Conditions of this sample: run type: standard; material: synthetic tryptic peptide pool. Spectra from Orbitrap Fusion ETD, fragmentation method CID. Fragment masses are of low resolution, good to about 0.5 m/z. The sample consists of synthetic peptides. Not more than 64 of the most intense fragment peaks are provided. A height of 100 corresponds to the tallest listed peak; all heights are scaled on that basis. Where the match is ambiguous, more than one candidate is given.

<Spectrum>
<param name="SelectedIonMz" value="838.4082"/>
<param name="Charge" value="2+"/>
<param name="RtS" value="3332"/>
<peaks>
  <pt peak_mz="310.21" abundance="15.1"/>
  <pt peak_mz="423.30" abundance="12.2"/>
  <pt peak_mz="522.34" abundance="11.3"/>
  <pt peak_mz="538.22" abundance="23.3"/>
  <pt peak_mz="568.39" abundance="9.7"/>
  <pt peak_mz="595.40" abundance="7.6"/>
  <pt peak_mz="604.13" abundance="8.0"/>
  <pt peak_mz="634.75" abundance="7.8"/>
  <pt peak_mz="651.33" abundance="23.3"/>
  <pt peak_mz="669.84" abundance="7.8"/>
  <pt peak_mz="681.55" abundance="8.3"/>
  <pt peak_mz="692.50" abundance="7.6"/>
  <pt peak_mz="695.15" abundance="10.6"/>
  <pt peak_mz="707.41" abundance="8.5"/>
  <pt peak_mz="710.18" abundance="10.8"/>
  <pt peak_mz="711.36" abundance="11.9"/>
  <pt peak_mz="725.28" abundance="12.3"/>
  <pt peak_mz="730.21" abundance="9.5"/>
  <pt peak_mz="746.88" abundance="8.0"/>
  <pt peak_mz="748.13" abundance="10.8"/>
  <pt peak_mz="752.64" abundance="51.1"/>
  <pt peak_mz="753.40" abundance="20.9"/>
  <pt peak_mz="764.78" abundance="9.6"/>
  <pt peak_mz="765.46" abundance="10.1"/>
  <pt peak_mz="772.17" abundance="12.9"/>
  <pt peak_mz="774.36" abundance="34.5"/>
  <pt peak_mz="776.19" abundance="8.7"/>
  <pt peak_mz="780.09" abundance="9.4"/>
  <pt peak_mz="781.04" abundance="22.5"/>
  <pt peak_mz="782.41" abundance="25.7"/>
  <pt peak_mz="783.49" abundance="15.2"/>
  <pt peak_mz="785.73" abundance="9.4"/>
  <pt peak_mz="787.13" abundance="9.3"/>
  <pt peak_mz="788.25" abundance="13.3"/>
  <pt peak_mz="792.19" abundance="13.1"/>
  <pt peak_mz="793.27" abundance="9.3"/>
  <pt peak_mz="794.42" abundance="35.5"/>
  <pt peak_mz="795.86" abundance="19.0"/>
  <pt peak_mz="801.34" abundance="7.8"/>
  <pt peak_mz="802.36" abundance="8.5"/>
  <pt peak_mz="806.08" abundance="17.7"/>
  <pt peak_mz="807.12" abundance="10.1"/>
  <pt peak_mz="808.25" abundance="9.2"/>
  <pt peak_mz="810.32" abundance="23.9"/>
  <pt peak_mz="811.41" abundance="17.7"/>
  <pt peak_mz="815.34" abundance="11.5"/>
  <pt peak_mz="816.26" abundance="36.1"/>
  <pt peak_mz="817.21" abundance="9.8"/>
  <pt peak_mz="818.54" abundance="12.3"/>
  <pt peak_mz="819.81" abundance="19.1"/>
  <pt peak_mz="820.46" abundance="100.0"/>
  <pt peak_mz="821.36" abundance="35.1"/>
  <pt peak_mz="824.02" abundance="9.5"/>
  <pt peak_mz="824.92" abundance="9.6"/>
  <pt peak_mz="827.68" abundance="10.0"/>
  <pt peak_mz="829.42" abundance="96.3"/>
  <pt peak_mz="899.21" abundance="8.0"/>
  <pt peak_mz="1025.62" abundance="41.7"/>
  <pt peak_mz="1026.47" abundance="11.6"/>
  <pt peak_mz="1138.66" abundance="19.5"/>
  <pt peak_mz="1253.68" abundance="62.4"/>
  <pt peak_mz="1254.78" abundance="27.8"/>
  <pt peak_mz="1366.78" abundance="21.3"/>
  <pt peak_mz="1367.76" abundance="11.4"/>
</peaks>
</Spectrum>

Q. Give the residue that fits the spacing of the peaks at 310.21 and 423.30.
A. The two peaks differ by 113.09; this matches leucine or isoleucine (L/I), residue mass 113.08.

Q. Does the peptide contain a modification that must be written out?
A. No, none.

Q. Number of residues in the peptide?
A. The peptide has 14 residues.

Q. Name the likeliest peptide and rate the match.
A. DGHIDINEFLEAFR (99%)

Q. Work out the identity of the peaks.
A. 829.42 (precursor-H2O++); 1253.68 (y10+); 752.64 (y12++); 1025.62 (y8+); 1254.78 (y10+ isotope); 782.41 (y6+); 538.22 (b5+); 651.33 (b6+); 781.04 (y13++); 1366.78 (y11+); 1138.66 (y9+); 783.49 (y6+ isotope); 310.21 (b3+); 423.30 (b4+); 1026.47 (y8+ isotope); 1367.76 (y11+ isotope); 522.34 (y4+); 765.46 (b7+ or y6-NH3+)

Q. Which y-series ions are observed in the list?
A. y4, y6, y8, y9, y10, y11, y12 and y13.

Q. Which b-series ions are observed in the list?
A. b3, b4, b5 and b6.